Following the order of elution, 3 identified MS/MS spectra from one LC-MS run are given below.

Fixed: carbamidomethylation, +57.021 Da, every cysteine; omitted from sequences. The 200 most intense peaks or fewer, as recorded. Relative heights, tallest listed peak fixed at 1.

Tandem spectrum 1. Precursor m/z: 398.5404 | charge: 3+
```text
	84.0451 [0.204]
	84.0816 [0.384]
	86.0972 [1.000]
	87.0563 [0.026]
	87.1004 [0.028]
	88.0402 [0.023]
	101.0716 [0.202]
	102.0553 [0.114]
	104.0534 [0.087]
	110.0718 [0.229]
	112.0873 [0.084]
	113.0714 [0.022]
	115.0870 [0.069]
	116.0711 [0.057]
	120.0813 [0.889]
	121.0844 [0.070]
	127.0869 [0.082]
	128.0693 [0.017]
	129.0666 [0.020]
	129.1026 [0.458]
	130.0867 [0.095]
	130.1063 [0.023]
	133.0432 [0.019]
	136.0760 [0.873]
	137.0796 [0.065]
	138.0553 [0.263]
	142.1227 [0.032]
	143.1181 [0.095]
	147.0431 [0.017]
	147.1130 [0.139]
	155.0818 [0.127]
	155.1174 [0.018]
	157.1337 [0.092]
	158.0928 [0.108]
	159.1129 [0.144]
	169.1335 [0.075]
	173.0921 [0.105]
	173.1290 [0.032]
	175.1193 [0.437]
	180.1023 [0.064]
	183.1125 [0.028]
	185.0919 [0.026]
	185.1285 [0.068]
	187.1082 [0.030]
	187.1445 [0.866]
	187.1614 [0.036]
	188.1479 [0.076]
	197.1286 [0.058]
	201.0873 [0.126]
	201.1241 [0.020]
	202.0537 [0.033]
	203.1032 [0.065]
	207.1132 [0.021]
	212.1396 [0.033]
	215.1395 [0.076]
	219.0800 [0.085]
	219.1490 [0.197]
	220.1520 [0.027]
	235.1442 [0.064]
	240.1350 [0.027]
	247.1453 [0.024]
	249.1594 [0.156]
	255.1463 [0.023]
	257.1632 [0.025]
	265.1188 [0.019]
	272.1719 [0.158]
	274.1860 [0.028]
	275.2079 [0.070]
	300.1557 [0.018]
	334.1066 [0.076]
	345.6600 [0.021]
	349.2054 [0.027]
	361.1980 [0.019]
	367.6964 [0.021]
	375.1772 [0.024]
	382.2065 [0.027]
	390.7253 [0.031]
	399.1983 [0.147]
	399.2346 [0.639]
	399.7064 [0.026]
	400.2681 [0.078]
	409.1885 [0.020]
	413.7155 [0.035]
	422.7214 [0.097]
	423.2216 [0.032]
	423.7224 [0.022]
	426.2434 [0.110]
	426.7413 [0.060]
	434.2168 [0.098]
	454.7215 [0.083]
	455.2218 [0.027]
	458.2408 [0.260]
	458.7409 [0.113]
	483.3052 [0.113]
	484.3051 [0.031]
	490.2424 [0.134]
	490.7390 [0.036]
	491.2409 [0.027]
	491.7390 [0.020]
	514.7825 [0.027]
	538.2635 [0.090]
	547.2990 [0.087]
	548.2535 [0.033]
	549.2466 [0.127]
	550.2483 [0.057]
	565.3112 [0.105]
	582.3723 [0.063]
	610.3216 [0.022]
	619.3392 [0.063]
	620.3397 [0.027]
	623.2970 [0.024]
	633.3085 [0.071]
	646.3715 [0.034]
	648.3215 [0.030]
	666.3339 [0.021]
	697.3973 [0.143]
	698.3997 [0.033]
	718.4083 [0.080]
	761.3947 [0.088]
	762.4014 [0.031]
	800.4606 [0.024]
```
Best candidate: TLAM[Oxidation]DVM[Oxidation]KPR 99%
Modifications: oxidation on M4 and oxidation on M7
Precursor mass error: +4.1 ppm
Taxon: Mus musculus
Measured neutral mass: 1192.599 Da
Residues the ladder does not order: T1-L2
Marked peaks:
175.1193	y1
272.1719	y2
400.2681	y3
547.2990	y4
646.3715	y5
761.3947	y6
454.7215	y7++
490.2424	y8++
215.1395	b2
158.0928	y1-NH3
255.1463	y2-NH3
483.3052	y4-CH4SO
582.3723	y5-CH4SO
697.3973	y6-CH4SO
422.7214	y7-CH4SO++
458.2408	y8-CH4SO++
538.2635	y9-NH3++
197.1286	b2-H2O
187.1445	a2
334.1066	internal AM[Oxidation]D
84.0816	imm K-NH3
86.0972	imm L/I
88.0402	imm D
104.0534	imm M
112.0873	imm R-NH3
87.1004	imm L/I iso1
188.1479	a2 iso1
423.2216	y7-CH4SO++ iso1
423.7224	y7-CH4SO++ iso2
455.2218	y7++ iso1
458.7409	y8-CH4SO++ iso1
484.3051	y4-CH4SO iso1
698.3997	y6-CH4SO iso1
762.4014	y6 iso1

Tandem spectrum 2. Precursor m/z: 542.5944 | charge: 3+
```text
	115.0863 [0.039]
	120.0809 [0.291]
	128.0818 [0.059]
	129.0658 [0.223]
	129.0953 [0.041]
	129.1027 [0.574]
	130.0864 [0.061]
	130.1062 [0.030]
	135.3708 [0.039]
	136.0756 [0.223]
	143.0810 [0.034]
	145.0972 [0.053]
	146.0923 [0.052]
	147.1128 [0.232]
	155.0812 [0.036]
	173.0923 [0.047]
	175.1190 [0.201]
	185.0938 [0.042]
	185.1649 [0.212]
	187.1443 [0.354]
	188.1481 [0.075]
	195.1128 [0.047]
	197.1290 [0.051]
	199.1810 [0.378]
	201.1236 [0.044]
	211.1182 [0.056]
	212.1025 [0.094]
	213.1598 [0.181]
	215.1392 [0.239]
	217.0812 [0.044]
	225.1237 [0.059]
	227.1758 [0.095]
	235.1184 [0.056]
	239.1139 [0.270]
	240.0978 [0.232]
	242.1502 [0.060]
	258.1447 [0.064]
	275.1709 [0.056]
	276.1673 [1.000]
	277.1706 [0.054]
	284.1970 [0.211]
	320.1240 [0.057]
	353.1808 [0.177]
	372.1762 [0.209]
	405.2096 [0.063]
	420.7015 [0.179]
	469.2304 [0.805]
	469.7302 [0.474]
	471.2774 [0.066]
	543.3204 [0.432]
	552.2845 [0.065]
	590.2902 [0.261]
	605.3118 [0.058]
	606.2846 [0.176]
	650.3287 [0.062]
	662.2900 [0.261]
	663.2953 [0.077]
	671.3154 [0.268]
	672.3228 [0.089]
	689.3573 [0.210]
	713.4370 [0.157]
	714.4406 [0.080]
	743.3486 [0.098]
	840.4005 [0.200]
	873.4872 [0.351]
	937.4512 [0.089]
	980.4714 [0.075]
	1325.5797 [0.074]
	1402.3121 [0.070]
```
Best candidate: QQLGFDPPHQSDTR 90%
Modifications: none
Precursor mass error: +1.2 ppm
Taxon: Mus musculus
Measured neutral mass: 1624.761 Da
Residues the ladder does not order: Q1-D6, Q10-D12
Marked peaks:
175.1190	y1
276.1673	y2
606.2846	y5
743.3486	y6
372.1762	y6++
840.4005	y7
420.7015	y7++
937.4512	y8
469.2304	y8++
239.1139	b2-H2O
240.0978	b2-NH3
353.1808	b3-NH3
671.3154	b6-H2O
195.1128	internal PP
217.0812	internal DT
235.1184	internal PH
242.1502	internal QL
320.1240	internal GFD
662.2900	internal PPHQSD
120.0809	imm F
277.1706	y2 iso1
469.7302	y8++ iso1
663.2953	internal PPHQSD iso1
672.3228	b6-H2O iso1

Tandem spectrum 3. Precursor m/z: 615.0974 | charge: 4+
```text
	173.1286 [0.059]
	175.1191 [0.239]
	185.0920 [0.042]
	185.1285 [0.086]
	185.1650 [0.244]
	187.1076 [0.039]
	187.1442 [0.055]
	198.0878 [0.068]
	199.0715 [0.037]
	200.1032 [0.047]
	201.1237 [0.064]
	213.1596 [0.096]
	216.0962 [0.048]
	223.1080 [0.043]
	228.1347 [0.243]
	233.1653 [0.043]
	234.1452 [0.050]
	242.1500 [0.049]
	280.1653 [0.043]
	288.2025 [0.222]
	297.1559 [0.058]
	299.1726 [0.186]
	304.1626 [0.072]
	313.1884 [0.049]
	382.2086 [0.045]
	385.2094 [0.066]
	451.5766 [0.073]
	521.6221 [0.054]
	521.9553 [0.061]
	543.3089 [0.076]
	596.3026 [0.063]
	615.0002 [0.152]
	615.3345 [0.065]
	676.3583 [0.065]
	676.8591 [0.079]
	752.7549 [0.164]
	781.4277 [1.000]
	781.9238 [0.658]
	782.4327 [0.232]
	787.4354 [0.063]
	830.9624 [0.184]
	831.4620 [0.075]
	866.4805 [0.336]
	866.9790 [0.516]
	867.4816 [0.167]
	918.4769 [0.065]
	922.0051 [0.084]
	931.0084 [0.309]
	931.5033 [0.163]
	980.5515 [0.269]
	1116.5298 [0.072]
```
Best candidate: ALQSVVQAVPLHELREQAAELR 90%
Modifications: none
Precursor mass error: +4.3 ppm
Taxon: Mus musculus
Measured neutral mass: 2456.360 Da
Residues the ladder does not order: A1-L2, S4-Q7, P10-L11, H12-E13, L14-Q17, A18-E20
Marked peaks:
175.1191	y1
288.2025	y2
280.1653	y5++
543.3089	y9++
676.3583	y11++
781.4277	y13++
830.9624	y14++
866.4805	y15++
185.1285	b2
313.1884	b3
922.0051	y16-NH3++
382.2086	b4-H2O
187.1076	internal SV
198.0878	internal QS-H2O
200.1032	internal QA
216.0962	internal QS
228.1347	internal VQ
242.1500	internal LQ
299.1726	internal VQA
385.2094	internal AAEL
676.8591	y11++ iso1
781.9238	y13++ iso1
782.4327	y13++ iso2
831.4620	y14++ iso1
866.9790	y15++ iso1
867.4816	y15++ iso2

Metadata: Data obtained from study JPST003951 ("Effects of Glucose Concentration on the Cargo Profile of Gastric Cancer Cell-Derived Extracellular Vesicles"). Derived from Mus musculus. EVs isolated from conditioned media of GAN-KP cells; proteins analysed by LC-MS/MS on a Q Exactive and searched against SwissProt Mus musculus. Sample details: strain: GAN-KP gastric cancer cells; material: extracellular vesicles from conditioned medium. The enzyme used for digestion was trypsin. What were the spectra measured on? Q Exactive.